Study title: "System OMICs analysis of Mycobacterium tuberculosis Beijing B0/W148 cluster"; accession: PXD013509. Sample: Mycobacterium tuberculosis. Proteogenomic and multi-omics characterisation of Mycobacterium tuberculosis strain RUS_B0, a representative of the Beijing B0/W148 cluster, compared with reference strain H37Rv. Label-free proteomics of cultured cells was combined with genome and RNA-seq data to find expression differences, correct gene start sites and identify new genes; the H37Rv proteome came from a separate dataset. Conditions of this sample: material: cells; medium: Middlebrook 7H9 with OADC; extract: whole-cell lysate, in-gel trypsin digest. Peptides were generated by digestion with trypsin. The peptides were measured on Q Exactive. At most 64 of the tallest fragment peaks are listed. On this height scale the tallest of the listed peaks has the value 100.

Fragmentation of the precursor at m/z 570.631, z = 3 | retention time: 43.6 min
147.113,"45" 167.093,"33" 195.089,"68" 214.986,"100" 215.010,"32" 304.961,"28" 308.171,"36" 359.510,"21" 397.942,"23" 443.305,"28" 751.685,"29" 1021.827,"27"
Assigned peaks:
147.11 y1+
195.09 b2+
308.17 b3+
167.09 a2+
Assignment: GHLVDGAVAHFQVTMK - 60%
Neutral mass: 1708.871 Da